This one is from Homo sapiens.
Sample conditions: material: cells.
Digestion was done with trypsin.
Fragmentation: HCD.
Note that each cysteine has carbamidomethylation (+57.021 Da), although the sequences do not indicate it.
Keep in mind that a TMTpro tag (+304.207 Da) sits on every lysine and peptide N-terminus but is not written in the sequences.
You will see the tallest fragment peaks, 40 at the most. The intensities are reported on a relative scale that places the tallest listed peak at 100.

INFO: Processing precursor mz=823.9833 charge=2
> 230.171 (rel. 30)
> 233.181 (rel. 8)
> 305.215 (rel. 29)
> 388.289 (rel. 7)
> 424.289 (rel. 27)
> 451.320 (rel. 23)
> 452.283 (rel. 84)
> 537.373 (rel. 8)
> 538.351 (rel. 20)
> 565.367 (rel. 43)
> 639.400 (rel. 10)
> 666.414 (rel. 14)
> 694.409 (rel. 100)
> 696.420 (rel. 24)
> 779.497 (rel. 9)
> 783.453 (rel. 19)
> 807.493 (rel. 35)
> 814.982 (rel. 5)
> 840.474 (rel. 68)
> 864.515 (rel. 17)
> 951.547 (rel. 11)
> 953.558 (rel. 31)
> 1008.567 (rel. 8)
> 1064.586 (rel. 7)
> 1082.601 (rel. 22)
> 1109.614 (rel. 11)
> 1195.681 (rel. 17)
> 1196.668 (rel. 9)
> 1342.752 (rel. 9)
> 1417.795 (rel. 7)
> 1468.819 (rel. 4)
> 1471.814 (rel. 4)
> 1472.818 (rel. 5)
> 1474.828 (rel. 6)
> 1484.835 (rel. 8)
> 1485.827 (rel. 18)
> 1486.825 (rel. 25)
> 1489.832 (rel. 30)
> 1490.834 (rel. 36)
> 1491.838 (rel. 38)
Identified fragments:
m/z 305.215: intact tag
m/z 424.289: a1
m/z 451.320: y1
m/z 452.283: b1
m/z 537.373: a2
m/z 538.351: y2
m/z 565.367: b2
m/z 639.400: y3
m/z 666.414: a3
m/z 694.409: b3
m/z 696.420: y4
m/z 779.497: a4
m/z 783.453: y5
m/z 807.493: b4
m/z 814.982: p-H2O++
m/z 840.474: y6
m/z 864.515: b5
m/z 951.547: b6
m/z 953.558: y7
m/z 1008.567: b7
m/z 1064.586: y8-H2O
m/z 1082.601: y8
m/z 1109.614: b8
m/z 1195.681: y9
ID: FIEIGSGTSK [99%]
Elemental formula: C62[13C]14H125N13[15N]4O22
Explained intensity: 72%
Protein's organism: Homo sapiens
Observed mass: 1645.952 Da